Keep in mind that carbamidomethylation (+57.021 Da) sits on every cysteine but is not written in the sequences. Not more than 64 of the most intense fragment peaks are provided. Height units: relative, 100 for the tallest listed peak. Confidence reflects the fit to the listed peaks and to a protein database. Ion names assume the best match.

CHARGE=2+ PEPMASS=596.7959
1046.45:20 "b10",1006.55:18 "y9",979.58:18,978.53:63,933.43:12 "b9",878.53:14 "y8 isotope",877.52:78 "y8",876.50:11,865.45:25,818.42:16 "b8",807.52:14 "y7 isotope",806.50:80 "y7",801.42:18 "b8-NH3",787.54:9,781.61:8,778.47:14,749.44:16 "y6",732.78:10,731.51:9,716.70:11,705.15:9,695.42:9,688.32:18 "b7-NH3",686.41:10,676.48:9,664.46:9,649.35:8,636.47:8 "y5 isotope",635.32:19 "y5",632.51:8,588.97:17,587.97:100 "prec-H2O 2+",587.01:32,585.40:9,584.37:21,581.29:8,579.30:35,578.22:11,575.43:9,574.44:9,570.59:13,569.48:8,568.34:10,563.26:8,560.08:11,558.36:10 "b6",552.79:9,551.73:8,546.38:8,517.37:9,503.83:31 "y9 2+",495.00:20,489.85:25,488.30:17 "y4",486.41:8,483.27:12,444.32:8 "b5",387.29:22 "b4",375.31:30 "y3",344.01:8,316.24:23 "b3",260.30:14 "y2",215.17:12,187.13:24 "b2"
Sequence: DAEAGNFLDIK
Estimated confidence: 99%
PTMs: none
Calculated monoisotopic mass: 1191.5772 Da
Explained intensity: 52%
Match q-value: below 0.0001
Protein: Kinesin-like protein (A0A8W8J8Y6)
Protein positions: 222-232
Observed mass: 1191.577 Da
Stretches of unproven order: D1-A2

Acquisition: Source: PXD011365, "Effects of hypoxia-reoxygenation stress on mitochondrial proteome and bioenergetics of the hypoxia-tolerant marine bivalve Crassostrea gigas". Origin (species): Magallana gigas. Recorded for this sample: material: gill mitochondria; extract: phosphoprotein-enriched mitochondrial proteins. Enzyme used for proteolysis: trypsin. Low-resolution MS/MS; allow 0.5 m/z on fragment masses.